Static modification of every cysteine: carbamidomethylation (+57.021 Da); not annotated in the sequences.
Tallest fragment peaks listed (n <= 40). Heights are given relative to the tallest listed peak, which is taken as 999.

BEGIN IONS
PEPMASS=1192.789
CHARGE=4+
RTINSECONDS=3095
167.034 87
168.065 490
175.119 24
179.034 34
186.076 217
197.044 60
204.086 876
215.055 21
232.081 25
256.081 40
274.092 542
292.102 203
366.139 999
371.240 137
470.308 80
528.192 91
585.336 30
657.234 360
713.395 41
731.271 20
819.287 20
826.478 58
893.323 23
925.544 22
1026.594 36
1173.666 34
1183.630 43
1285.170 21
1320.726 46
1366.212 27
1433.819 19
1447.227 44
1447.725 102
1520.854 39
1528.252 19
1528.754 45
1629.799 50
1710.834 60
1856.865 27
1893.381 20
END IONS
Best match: VSN(HexNAc5Hex8NeuAc1)QTLSLFFTVLQDVPVR at M+2
Estimated confidence: 90%
Molecular formula: C198H321N31O102
Theoretical neutral mass: 4765.0884 Da
Matched intensity: 90%
Bond coverage: 12 of 18
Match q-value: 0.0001
Precursor neutral mass: 4767.127 Da (M+2 peak)
Fragment matches:
| m/z | ion |
|---|---|
| 168.065 | ox HexNAc-2H2O |
| 175.119 | y1+ |
| 186.076 | ox HexNAc-H2O |
| 204.086 | ox HexNAc |
| 274.092 | ox NeuAc-H2O |
| 292.102 | ox NeuAc |
| 366.139 | ox HexHexNAc |
| 371.240 | y3+ |
| 470.308 | y4+ |
| 528.192 | ox Hex2HexNAc |
| 585.336 | y5+ |
| 657.234 | ox HexHexNAcNeuAc |
| 713.395 | y6+ |
| 826.478 | y7+ |
| 925.544 | y8+ |
| 1026.594 | y9+ |
| 1173.666 | y10+ |
| 1183.630 | Y1++ |
| 1285.170 | Y2++ |
| 1320.726 | y11+ |
| 1366.212 | Y3++ |
| 1433.819 | y12+ |
| 1447.227 | Y4++ |
| 1447.725 | Y4++ iso1 |
| 1520.854 | y13+ |
| 1528.252 | Y5++ |
| 1528.754 | Y5++ iso1 |

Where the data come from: The sample: material: plasma. Digestion: trypsin. Note that fragmentation was by HCD.